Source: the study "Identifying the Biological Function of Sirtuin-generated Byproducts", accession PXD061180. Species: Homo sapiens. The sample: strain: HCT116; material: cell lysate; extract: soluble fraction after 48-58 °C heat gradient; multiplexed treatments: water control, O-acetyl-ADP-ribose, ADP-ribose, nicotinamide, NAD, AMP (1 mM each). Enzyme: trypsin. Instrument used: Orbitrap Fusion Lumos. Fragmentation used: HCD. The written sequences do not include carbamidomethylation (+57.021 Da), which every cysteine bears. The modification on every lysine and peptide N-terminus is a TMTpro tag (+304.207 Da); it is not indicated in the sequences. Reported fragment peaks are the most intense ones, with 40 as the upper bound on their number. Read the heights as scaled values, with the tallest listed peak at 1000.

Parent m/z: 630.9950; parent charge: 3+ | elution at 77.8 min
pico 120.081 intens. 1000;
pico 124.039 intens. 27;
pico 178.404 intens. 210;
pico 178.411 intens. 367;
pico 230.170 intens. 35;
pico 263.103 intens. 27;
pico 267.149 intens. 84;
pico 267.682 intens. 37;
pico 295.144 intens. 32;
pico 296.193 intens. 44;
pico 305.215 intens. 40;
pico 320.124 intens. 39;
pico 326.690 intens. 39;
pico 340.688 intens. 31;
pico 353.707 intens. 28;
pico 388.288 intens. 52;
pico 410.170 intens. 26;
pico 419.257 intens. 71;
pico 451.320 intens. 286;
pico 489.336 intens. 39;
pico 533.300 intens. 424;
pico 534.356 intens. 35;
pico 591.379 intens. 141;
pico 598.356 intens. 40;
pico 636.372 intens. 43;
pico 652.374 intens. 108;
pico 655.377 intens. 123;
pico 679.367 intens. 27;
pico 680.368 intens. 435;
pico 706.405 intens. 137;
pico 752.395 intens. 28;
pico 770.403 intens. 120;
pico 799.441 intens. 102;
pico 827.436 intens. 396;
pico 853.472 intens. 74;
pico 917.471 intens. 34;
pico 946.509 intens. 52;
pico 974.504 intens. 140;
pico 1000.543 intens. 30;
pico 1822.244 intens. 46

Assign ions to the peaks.
120.081 = imm. F, 263.103 = int(FD), 267.149 = int(FF-CO), 295.144 = int(FF), 305.215 = whole tag, 320.124 = int(FDG), 410.170 = int(FFD), 419.257 = b1, 451.320 = y1, 533.300 = b2, 534.356 = y2-CH4SO, 591.379 = y3-CH4SO, 598.356 = y2, 652.374 = a3, 655.377 = y3, 680.368 = b3, 706.405 = y4-CH4SO, 752.395 = y4-H2O, 770.403 = y4, 799.441 = a4, 827.436 = b4, 853.472 = y5-CH4SO, 917.471 = y5, 946.509 = a5, 974.504 = b5, 1000.543 = y6-CH4SO

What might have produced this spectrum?
NNFFFFDGM(ox)K, 0.99

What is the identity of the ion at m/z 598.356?
At m/z 598.356 the ion is y2, which denotes the last 2 residues (MK), charge 1+.